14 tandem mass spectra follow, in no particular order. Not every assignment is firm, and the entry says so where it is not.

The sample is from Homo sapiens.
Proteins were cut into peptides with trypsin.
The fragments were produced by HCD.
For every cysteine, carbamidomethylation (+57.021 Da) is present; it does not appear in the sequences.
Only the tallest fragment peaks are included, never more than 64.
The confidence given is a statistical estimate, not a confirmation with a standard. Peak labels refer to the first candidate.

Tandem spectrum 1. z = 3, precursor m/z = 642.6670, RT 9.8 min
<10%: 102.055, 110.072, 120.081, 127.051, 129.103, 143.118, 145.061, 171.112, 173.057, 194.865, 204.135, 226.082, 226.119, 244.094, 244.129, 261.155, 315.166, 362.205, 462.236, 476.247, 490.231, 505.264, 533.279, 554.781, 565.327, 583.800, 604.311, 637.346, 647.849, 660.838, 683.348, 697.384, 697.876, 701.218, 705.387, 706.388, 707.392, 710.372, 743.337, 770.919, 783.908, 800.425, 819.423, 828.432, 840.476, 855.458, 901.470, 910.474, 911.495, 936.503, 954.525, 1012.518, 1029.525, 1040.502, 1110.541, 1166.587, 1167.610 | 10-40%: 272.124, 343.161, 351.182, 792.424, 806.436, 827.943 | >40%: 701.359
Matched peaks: 204.135 y2, 261.155 y3, 362.205 y4, 476.247 y5, 604.311 y6, 701.359 y7, 351.182 y7++, 800.425 y8, 901.470 y9, 1029.525 y10, 1166.587 y11, 583.800 y11++, 792.424 y14++, 827.943 y15++, 173.057 b2, 272.124 b3, 343.161 b4, 490.231 b5, 129.103 y1-H2O, 683.348 y7-H2O, 1012.518 y10-NH3, 660.838 y12-NH3++, 710.372 y13-NH3++, 783.908 y14-NH3++, 819.423 y15-NH3++, 554.781 b10-H2O++, 145.061 a2, 244.129 a3, 315.166 a4, 462.236 a5, 143.118 int VA-CO, 171.112 int VA, 226.119 int PQ, 110.072 immonium H, 120.081 immonium F
Best hit: GDVAFVK[+43.0058]HQTVPQNTGGK
Match confidence: 75%
Other candidates: [+43.0058]-GDVAFVKHQTVPQNTGGK - 20%
Positional isomers that this scan does not fully resolve.

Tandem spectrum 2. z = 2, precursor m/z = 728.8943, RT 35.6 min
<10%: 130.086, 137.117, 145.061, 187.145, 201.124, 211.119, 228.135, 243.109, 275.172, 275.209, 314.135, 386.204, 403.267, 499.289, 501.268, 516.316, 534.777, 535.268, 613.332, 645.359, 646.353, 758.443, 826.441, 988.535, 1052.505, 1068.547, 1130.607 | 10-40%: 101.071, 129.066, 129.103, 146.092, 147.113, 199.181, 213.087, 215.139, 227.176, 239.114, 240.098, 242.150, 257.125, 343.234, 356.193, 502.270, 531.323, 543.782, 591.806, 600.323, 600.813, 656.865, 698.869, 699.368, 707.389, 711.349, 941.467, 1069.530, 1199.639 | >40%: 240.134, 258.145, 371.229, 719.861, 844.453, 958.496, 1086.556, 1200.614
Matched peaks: 147.113 y1, 275.209 y2, 403.267 y3, 531.323 y4, 646.353 y5, 844.453 y7, 958.496 y8, 1086.556 y9, 543.782 y9++, 1199.639 y10, 600.323 y10++, 656.865 y11++, 145.061 b1, 258.145 b2, 371.229 b3, 499.289 b4, 613.332 b5, 129.103 y1-H2O, 130.086 y1-NH3, 826.441 y7-H2O, 941.467 y8-NH3, 1068.547 y9-H2O, 1069.530 y9-NH3, 534.777 y9-H2O++, 535.268 y9-NH3++, 591.806 y10-NH3++, 240.134 b2-H2O, 343.234 a3, 199.181 int II-CO, 227.176 int II, 242.150 int IQ, 243.109 int QN, 257.125 int QQ, 314.135 int PTD, 356.193 int IQN, 101.071 immonium Q
Best hit: [+43.0058]-TIIQNPTDQQKK
Match confidence: 99%

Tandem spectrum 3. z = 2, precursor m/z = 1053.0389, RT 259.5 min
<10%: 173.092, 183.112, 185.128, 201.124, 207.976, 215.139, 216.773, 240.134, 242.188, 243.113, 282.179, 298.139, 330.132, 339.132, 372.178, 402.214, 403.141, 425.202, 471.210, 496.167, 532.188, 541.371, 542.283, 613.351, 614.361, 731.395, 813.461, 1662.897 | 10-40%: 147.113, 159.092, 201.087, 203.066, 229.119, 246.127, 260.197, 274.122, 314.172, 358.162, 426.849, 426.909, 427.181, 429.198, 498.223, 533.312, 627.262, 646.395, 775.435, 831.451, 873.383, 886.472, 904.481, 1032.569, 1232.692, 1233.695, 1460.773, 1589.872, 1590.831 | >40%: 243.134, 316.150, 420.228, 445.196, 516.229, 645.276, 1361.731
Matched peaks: 147.113 y1, 260.197 y2, 420.228 y3, 533.312 y4, 646.395 y5, 775.435 y6, 904.481 y7, 1032.569 y8, 1232.692 y10, 1361.731 y11, 203.066 b2, 316.150 b3, 445.196 b4, 516.229 b5, 645.276 b6, 873.383 b8, 242.188 y2-H2O, 402.214 y3-H2O, 886.472 y7-H2O, 298.139 b3-H2O, 427.181 b4-H2O, 498.223 b5-H2O, 627.262 b6-H2O, 173.092 int EA-CO, 183.112 int SL-H2O, 201.087 int EA, 201.124 int SL, 215.139 int LE-CO, 229.119 int DL, 243.134 int LE, 246.127 int LC-CO, 274.122 int LC, 314.172 int LEA, 330.132 int EAQ[+0.9840], 358.162 int DLE, 372.178 int EEL, 429.198 int DLEA, 1233.695 y10 iso1
Best hit: SDLEAQ[+0.9840]VESLKEELLCLK
Match confidence: 99%

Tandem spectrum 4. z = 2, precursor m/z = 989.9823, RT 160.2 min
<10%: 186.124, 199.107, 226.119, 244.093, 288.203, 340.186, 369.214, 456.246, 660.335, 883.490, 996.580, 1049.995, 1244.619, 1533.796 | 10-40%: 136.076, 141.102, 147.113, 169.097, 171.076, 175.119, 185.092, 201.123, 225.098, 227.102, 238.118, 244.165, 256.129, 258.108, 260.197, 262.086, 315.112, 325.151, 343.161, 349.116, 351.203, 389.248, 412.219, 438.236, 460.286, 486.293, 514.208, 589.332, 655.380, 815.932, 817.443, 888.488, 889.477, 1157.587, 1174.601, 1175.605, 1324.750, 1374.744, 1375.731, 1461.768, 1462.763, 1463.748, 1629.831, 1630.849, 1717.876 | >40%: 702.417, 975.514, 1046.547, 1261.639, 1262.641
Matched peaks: 175.119 y1, 288.203 y2, 389.248 y3, 460.286 y4, 589.332 y5, 702.417 y6, 817.443 y7, 888.488 y8, 975.514 y9, 1046.547 y10, 1174.601 y11, 1261.639 y12, 1461.768 y14, 1629.831 y16, 262.086 b2, 349.116 b3, 1157.587 y11-NH3, 1244.619 y12-NH3, 238.118 int SPA-H2O, 256.129 int SPA, 343.161 int SPAS, 369.214 int PASL, 456.246 int PASLS, 1175.605 y11 iso1, 1262.641 y12 iso1, 1462.763 y14 iso1
Best hit: TCSPASLSQASADLEATLR isolated at M+1
Match confidence: 85%

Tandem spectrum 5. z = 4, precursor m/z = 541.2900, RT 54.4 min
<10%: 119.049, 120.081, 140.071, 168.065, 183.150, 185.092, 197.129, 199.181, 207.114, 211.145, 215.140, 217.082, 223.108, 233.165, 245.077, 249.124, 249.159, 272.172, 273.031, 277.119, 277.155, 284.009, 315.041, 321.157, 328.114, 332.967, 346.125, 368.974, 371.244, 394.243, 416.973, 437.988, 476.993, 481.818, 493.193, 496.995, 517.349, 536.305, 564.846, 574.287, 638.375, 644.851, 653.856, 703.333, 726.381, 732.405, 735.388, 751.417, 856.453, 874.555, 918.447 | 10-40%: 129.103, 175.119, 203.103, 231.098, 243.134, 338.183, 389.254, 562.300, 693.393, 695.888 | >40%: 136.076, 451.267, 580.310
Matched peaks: 175.119 y1, 338.183 y2, 451.267 y3, 580.310 y4, 693.393 y5, 856.453 y6, 389.254 b3, 517.349 b4, 874.555 b7, 653.856 b11++, 735.388 b12++, 321.157 y2-NH3, 562.300 y4-H2O, 371.244 b3-H2O, 644.851 b11-H2O++, 726.381 b12-H2O++, 183.150 int PI-CO, 211.145 int PI, 215.140 int LE-CO, 217.082 int TD, 243.134 int LE, 245.077 int DE, 249.124 int FT, 249.159 int YL-CO, 277.155 int YL, 328.114 int TDE-H2O, 346.125 int TDE, 493.193 int FTDE, 574.287 int PIFTD, 703.333 int PIFTDE, 120.081 immonium F, 136.076 immonium Y
Best hit: KFIKPIFTDESYLELYR
Match confidence: 90%

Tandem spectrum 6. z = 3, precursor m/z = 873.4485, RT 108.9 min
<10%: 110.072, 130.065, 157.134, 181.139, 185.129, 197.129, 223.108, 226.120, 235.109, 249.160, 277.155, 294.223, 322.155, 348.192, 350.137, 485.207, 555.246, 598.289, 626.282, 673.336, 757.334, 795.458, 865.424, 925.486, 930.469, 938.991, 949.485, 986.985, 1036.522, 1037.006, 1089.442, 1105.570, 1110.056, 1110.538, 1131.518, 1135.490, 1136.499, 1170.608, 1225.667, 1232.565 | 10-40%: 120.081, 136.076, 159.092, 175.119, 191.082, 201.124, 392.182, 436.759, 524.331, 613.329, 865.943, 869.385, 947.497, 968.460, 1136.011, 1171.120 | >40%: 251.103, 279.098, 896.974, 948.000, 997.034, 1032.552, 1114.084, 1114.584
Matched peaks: 175.119 y1, 524.331 y4, 795.458 y6, 613.329 y10++, 896.974 y15++, 947.497 y16++, 997.034 y17++, 1032.552 y18++, 1114.084 y19++, 279.098 b2, 392.182 b3, 555.246 b4, 626.282 b5, 938.991 y16-NH3++, 1105.570 y19-NH3++, 251.103 a2, 598.289 a5, 157.134 int AL-CO, 185.129 int AL, 201.124 int VT, 235.109 int YA, 249.160 int YI-CO, 277.155 int YI, 348.192 int IYA, 110.072 immonium H, 136.076 immonium Y, 948.000 y16++ iso1, 1114.584 y19++ iso1
Best hit: DYIYAVTPLLEDALMDRDLVHR
Match confidence: 99%

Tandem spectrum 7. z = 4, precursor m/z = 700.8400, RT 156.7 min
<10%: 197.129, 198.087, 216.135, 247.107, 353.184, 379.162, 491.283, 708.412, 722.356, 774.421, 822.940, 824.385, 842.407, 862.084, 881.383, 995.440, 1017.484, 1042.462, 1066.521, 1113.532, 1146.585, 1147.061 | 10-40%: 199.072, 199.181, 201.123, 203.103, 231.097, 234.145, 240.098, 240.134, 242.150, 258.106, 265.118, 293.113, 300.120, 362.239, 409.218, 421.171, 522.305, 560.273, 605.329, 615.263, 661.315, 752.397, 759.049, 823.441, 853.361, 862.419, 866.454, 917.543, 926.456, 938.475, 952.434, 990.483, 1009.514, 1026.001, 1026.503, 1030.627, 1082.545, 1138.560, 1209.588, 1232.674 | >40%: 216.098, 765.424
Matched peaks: 234.145 y2, 362.239 y3, 491.283 y4, 605.329 y5, 752.397 y6, 938.475 y7, 1009.514 y8, 1138.560 y9, 1209.588 y10, 990.483 y16++, 1026.001 y17++, 1082.545 y18++, 1146.585 y19++, 862.084 y21+++, 216.098 b2, 379.162 b3, 216.135 y2-H2O, 1017.484 y17-NH3++, 198.087 b2-H2O, 199.072 b2-NH3, 421.171 int QYE, 862.419 y21+++ iso1, 1026.503 y17++ iso1
Best hit: SQYEQLAEQNRKDAEAWFNEKSK isolated at M+1
Match confidence: 85%

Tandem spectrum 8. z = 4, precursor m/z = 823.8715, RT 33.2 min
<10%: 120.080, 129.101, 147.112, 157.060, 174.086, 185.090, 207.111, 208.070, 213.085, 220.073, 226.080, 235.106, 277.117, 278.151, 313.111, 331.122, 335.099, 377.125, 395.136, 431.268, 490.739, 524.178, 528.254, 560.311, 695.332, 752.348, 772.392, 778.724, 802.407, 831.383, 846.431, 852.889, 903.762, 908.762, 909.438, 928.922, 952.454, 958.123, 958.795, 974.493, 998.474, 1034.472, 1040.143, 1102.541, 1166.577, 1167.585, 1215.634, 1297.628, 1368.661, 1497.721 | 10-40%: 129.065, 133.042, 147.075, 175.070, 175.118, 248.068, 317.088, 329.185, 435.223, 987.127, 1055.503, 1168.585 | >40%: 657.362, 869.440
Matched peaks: 175.118 y1, 431.268 y3, 560.311 y4, 657.362 y5, 329.185 y5++, 772.392 y6, 869.440 y7, 435.223 y7++, 998.474 y8, 1055.503 y9, 528.254 y9++, 1168.585 y10, 1297.628 y11, 1368.661 y12, 1167.585 y20++, 778.724 y20+++, 908.762 y23+++, 1040.143 y26+++, 175.070 b2, 335.099 b3, 490.739 y8-H2O++, 157.060 b2-H2O, 317.088 b3-H2O, 147.075 a2, 185.090 int PD-CO, 207.111 int SF-CO, 213.085 int PD, 220.073 int SC-CO, 235.106 int SF, 248.068 int SC, 277.117 int FE, 377.125 int CSF-H2O, 395.136 int CSF, 524.178 int CSFE, 695.332 int PDPEQK, 120.080 immonium F, 133.042 immonium C(cam)
Best hit: SSCSFETCPRPTEKQEAELGEPDPEQKR
Match confidence: 99%

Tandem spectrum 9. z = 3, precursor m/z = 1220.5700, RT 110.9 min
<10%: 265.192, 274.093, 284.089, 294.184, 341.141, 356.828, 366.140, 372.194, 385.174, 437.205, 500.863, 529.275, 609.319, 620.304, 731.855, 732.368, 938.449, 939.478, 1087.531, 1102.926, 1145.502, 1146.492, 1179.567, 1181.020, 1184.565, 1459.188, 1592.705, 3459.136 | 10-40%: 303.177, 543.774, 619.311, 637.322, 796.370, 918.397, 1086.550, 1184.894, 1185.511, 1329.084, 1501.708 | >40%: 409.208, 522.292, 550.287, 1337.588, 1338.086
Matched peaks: 303.177 y2, 529.275 y4, 1086.550 y8, 543.774 y8++, 731.855 y12++, 796.370 y13++, 918.397 y15++, 1145.502 y19++, 1181.020 y20++, 1337.588 y23++, 1501.708 y26++, 1184.565 y9-NH3, 1329.084 y23-NH3++, 284.089 b2-NH3, 385.174 int PSEA, 1338.086 y23++ iso1
Best hit: [+43.0058]-QEMLLSLKPSEAPELDEDEGFGDWSQRPEQR
Match confidence: 90%

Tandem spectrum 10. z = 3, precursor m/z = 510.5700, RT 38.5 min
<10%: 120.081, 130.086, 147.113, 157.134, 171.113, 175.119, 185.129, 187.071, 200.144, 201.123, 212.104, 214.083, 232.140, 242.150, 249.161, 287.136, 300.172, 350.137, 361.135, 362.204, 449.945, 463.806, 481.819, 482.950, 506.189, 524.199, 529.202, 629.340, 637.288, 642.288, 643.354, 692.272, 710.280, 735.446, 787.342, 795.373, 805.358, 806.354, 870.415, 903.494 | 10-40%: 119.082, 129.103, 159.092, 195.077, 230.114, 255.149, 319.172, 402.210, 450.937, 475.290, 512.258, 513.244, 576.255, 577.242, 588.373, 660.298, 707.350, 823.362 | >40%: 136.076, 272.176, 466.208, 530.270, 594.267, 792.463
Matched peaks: 175.119 y1, 232.140 y2, 319.172 y3, 466.208 y4, 594.267 y5, 707.350 y6, 870.415 y7, 300.172 b2, 660.298 b6, 823.362 b7, 402.210 y4-CH4SO, 530.270 y5-CH4SO, 576.255 y5-H2O, 577.242 y5-NH3, 643.354 y6-CH4SO, 513.244 b5-H2O, 642.288 b6-H2O, 805.358 b7-H2O, 272.176 a2, 795.373 a7, 187.071 int GE, 201.123 int IS, 242.150 int IQ, 350.137 int GEY, 361.135 int SSGE, 136.076 immonium Y, 159.092 immonium W
Best hit: WISSGEYIQM[+15.9949]SGR
Match confidence: 90%

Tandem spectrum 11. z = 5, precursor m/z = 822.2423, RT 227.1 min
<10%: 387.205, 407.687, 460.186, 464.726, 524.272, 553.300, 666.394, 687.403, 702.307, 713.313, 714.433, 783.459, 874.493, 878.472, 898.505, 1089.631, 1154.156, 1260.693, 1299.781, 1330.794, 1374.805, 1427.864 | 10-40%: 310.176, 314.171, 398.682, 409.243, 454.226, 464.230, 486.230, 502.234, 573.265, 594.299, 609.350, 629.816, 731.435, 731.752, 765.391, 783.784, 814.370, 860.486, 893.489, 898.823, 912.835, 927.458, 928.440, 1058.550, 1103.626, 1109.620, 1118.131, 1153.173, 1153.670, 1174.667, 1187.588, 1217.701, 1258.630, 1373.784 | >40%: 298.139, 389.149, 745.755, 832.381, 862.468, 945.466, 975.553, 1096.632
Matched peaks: 310.176 y2, 409.243 y3, 524.272 y4, 862.468 y7, 975.553 y8, 1118.131 y19++, 745.755 y19+++, 1174.667 y20++, 783.459 y20+++, 874.493 y22+++, 912.835 y23+++, 486.230 b5, 573.265 b6, 832.381 b9, 945.466 b10, 1058.550 b11, 1187.588 b12, 594.299 b12++, 1258.630 b13, 629.816 b13++, 1109.620 y19-NH3++, 814.370 b9-H2O, 407.687 b9-H2O++, 927.458 b10-H2O, 928.440 b10-NH3, 464.230 b10-H2O++, 464.726 b10-NH3++, 314.171 int LEA, 387.205 int CIL, 389.149 int LDC, 460.186 int ALDC, 502.234 int LDCI, 553.300 int PLQDV
Best hit: KDGNASGTTLLEALDCILPPTRPTDKPLR[+0.9840]LPLQDVYK
Match confidence: 80%
Other candidates: KDGNASGTTLLEALDCILPPTRPTDKPLRLPLQDVYK isolated at M+1 - 5%

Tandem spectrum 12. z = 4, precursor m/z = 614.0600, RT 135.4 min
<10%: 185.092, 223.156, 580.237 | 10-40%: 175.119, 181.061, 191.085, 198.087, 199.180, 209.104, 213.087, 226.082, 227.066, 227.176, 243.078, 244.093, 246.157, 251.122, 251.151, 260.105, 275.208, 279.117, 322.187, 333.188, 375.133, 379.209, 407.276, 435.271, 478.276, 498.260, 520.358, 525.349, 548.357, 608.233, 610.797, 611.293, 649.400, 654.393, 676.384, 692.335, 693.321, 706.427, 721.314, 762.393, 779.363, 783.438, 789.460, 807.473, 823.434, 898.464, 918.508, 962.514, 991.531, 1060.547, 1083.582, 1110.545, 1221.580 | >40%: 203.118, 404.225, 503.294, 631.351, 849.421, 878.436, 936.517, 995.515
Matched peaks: 275.208 y2, 525.349 y4, 654.393 y5, 783.438 y6, 898.464 y7, 995.515 y8, 498.260 y8++, 1110.545 y9, 227.176 b2, 435.271 b4, 548.357 b5, 649.400 b6, 706.427 b7, 807.473 b8, 936.517 b9, 1083.582 b10, 1221.580 y10-NH3, 610.797 y10-H2O++, 611.293 y10-NH3++, 789.460 b8-H2O, 918.508 b9-H2O, 199.180 a2, 407.276 a4, 520.358 a5, 322.187 int LAH, 375.133 int MQD, 608.233 int PDEEH, 721.314 int PDEEHL
Best hit: ILAHLTGTEFMQDPDEEHLKK isolated at M+1
Match confidence: 90%

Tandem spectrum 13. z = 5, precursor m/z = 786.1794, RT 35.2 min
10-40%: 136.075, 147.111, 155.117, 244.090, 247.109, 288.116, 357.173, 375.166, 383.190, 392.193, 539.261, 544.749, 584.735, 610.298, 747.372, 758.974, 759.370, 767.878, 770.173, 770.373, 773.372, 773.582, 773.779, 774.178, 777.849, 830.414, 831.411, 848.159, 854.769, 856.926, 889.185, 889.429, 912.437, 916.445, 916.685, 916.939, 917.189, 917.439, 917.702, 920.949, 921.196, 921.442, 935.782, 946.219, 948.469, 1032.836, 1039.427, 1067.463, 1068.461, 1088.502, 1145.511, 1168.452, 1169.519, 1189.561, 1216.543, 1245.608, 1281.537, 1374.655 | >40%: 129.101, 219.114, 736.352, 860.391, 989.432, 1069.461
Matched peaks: 147.111 y1, 392.193 y3, 539.261 y4, 610.298 y5, 860.391 y7, 989.432 y8, 830.414 y21+++, 247.109 b2, 375.166 b3, 129.101 y1-H2O, 219.114 a2, 357.173 int VQE, 136.075 immonium Y
Best hit: M[+15.9949]VQEAEKYKAEDEKQRDKVSSKNSLESYAFNMK
Match confidence: 90%

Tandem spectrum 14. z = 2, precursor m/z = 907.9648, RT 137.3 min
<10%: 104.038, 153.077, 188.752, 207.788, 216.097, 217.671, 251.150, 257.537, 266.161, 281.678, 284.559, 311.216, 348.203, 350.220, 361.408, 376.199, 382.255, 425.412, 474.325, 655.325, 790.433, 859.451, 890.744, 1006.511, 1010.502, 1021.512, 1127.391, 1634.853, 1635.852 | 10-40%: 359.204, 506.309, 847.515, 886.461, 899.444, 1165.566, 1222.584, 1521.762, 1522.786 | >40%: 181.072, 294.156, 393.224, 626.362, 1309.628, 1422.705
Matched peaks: 359.204 y3, 626.362 y6, 1021.512 y9, 1165.566 y11, 1222.584 y12, 1309.628 y13, 1422.705 y14, 1521.762 y15, 1634.853 y16, 181.072 b1, 294.156 b2, 393.224 b3, 506.309 b4, 153.077 a1, 266.161 a2, 899.444 precursor-NH3++, 1635.852 y16 iso1
Best hit: [+43.0058]-HIVLSGGSTMYPGLPSR
Match confidence: 99%